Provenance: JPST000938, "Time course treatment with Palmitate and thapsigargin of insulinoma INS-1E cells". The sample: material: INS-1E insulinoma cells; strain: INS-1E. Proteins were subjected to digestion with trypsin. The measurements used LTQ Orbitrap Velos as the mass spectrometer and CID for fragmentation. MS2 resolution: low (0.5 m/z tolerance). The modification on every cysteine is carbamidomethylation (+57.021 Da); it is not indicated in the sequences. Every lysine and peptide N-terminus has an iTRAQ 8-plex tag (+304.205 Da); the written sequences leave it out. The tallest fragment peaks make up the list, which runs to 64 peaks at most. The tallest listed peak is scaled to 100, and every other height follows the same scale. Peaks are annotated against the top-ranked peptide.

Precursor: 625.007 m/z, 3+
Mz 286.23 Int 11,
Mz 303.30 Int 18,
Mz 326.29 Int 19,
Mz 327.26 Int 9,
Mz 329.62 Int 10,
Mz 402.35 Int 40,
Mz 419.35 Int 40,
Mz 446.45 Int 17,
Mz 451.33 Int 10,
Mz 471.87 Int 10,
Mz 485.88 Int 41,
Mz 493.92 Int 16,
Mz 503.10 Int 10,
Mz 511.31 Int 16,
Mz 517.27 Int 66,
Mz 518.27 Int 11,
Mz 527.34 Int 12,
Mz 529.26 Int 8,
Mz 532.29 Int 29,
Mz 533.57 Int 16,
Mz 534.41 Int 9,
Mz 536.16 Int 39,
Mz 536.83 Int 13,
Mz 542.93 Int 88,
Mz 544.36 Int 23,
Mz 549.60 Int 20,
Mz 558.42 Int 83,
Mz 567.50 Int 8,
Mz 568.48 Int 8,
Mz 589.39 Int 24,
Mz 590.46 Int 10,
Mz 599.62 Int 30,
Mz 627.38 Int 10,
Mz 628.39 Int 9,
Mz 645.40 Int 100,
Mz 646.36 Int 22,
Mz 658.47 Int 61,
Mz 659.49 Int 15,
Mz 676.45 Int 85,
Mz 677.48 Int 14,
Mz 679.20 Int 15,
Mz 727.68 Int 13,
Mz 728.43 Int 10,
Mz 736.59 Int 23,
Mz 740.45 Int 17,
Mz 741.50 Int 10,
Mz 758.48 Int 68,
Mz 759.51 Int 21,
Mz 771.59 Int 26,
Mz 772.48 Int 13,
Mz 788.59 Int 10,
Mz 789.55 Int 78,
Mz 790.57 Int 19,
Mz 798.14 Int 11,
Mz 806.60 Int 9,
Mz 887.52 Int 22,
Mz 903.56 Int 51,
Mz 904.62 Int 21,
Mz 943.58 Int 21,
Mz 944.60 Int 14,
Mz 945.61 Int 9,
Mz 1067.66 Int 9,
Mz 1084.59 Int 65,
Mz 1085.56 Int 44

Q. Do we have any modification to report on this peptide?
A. Yes. On the peptide: dehydration on T7.

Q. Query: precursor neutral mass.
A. Using (m/z − 1.00728) × 3, the mass is 1871.999 Da.

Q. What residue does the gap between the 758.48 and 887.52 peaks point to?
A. Spacing 129.04 -> glutamate (E), residue mass 129.04.

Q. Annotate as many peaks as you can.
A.
303.30 y2
402.35 y3
517.27 y4
645.40 y5
758.48 y6
887.52 y7
485.88 y8^2
1084.59 y9
542.93 y9^2
599.62 y10^2
419.35 b1
589.39 b3
676.45 b4
789.55 b5
903.56 b6
493.92 b7^2
558.42 b8^2
679.20 b10^2
736.59 b11^2
286.23 y2-17
627.38 y5-18
740.45 y6-18
658.47 b4-18
518.27 y4 M+1
590.46 b3 M+1
646.36 y5 M+1
659.49 b4-18 M+1
677.48 b4 M+1
741.50 y6-18 M+1
759.51 y6 M+1
790.57 b5 M+1
904.62 b6 M+1
1085.56 y9 M+1

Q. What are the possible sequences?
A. NLGSINT(-18.01)ELQDVQR (prob. 0.90)

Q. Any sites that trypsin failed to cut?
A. No, none.

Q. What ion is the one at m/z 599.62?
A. m/z 599.62 is y10^2: the last 10 residues (INTELQDVQR), charge 2+.

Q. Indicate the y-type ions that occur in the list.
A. y2, y3, y4, y5, y6, y7, y8, y9 and y10.

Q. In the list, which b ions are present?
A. b1, b3, b4, b5, b6, b7, b8, b10 and b11.